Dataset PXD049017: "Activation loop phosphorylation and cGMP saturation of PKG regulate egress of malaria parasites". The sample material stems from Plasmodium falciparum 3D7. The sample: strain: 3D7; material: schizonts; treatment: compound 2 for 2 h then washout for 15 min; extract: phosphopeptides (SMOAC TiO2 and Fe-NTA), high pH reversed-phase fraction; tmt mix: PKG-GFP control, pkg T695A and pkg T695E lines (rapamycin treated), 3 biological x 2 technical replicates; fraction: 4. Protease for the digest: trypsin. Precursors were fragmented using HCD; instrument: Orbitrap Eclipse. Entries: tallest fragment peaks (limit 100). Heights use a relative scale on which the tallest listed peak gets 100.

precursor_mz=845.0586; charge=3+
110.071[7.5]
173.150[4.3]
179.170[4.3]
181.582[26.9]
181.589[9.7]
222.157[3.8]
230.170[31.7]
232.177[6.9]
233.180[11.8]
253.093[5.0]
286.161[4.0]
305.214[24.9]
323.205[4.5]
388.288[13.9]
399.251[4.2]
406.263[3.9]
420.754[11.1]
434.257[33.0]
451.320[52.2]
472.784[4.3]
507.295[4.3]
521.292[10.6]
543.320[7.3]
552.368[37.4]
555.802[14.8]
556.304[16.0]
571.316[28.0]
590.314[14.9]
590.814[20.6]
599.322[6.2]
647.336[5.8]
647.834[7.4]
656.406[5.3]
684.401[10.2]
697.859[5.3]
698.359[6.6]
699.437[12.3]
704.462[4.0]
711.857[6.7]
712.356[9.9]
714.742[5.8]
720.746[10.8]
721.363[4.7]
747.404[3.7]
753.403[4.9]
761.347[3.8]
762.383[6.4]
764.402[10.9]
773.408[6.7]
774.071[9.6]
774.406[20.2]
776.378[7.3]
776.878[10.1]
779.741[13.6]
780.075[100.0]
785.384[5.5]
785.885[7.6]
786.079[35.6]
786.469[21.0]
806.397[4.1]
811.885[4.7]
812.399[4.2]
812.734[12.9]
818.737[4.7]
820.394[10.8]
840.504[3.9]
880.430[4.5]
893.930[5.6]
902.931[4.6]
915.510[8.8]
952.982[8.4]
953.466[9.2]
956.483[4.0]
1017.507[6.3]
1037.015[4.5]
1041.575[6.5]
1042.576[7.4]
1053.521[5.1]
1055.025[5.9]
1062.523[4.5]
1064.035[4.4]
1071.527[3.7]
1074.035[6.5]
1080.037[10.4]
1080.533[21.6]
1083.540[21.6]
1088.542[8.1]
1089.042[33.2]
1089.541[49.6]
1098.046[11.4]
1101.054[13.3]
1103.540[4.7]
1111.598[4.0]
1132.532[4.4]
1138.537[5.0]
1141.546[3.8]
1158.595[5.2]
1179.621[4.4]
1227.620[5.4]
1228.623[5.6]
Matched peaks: 451.320: y1, 552.368: y2, 434.257: b1, 571.316: b2, 305.214: intact tag, 786.469: y4, 556.304: b7-H3PO4(2+) isotope, 555.802: b7-H3PO4(2+), 699.437: y3, 420.754: b4(2+), 521.292: b6(2+), 684.401: b3, 915.510: y5, 110.071: Imm-H, 1042.576: b6 isotope, 543.320: a2, 1041.575: b6, 1228.623: y8-H3PO4 isotope, 1227.620: y8-H3PO4, 656.406: a3, 1158.595: y7, 812.399: precursor-H3PO4(3+), 286.161: b2(2+), 840.504: b4, 406.263: a1
Match: (tmtpro)-EHIRSNS(ph)S(ph)NEESFTK(tmtpro)
Probability correct: 0.98
Also possible: none in contention
Modified residues: a TMTpro tag on the N-terminus, phosphorylation on S7, phosphorylation on S8 and a TMTpro tag on K15; Calculated monoisotopic mass: 2532.1544 Da; Intensity explained: 30%; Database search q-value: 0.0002; Source protein: Serine/threonine-protein phosphatase (PF3D7_1018200, C6S3C9); Location: 951-965; Taxon: Plasmodium falciparum; Neutral mass: 2532.154 Da